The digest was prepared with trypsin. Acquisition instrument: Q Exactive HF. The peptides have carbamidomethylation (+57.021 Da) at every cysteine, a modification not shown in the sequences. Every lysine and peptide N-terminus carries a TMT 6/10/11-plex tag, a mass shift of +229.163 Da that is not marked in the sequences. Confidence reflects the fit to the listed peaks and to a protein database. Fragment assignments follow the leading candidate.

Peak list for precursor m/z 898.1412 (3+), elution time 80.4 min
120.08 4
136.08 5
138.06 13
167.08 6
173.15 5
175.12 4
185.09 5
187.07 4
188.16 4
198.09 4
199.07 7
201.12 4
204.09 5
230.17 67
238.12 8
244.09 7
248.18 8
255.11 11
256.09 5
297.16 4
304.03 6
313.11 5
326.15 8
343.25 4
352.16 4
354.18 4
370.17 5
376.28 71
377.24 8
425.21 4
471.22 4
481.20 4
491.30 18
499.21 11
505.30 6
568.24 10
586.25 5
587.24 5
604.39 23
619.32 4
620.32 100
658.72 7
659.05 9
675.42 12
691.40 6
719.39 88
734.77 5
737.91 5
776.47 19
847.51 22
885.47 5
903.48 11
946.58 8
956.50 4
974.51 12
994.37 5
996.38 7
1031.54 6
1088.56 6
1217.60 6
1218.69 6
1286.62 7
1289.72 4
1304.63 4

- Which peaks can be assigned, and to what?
  376.28 -> y1 +K, 491.30 -> y2 +D, 604.39 -> y3 +L, 675.42 -> y4 +A, 776.47 -> y5 +T, 847.51 -> y6 +A, 946.58 -> y7 +V, 1218.69 -> y11, 1289.72 -> y12 +A, 377.24 -> b1 +F, 505.30 -> b2 +Q, 620.32 -> b3 +D, 719.39 -> b4 +V, 903.48 -> b6 +PS, 974.51 -> b7 +A, 1031.54 -> b8 +G, 1088.56 -> b9 +G, 1217.60 -> b10 +E, 1304.63 -> b11 +S, 885.47 -> b6-H2O, 956.50 -> b7-H2O, 1286.62 -> b11-H2O, 691.40 -> a4, 167.08 -> int. PS-H2O, 185.09 -> int. PS, 187.07 -> int. GE, 201.12 -> int. TV, 244.09 -> int. QD, 370.17 -> int. PSAGG, 499.21 -> int. PSAGGE, 120.08 -> imm. F, 230.17 -> tag ion

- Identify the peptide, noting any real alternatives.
  FQDVPSAGGESVAGGGTVATALDK
Certainty: very strong

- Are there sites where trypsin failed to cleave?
  No site was missed.

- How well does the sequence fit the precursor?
  Calculated m/z: 898.1446; error: -3.8 ppm.

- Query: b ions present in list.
  b1, b2, b3, b4, b6, b7, b8, b9, b10 and b11.

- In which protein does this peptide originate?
  Calpastatin (Cast, P51125), residues 181 to 204.